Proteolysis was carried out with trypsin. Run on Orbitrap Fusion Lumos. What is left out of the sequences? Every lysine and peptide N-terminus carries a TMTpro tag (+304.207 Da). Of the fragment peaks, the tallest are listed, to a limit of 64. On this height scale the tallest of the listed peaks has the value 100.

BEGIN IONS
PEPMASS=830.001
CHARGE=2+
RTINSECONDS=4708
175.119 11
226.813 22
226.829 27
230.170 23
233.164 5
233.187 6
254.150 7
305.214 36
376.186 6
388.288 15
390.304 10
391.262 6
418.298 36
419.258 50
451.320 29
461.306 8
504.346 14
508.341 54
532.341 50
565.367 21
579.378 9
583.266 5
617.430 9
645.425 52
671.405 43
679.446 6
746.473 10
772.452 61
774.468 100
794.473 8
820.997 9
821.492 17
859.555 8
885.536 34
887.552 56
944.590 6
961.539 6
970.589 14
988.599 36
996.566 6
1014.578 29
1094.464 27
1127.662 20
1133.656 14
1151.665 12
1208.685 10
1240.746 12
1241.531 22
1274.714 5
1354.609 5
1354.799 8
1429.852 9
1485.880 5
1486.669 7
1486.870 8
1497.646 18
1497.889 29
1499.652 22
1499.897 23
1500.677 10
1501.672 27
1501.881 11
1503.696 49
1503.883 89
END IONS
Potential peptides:
- NLLEITYGK (prob. 99%)
Chemical formula: C64[13C]14H129N13[15N]4O21
Calculated monoisotopic mass: 1657.9900 Da
Backbone bonds with an ion: 8 of 8
Precursor neutral mass: 1657.987 Da
Peaks accounted for:
774.468 b4
772.452 y4
887.552 b5
508.341 y2
645.425 b3
419.258 b1
532.341 b2
671.405 y3
988.599 b6
305.214 tag ion
885.536 y5
451.320 y1
1014.578 y6
1127.662 y7
821.492 precursor-NH3^2
970.589 b6-H2O
1133.656 b7-H2O
504.346 a2
1240.746 y8
1151.665 b7
746.473 a4
1208.685 b8
617.430 a3
820.997 precursor-H2O^2
859.555 a5
391.262 a1
996.566 y6-H2O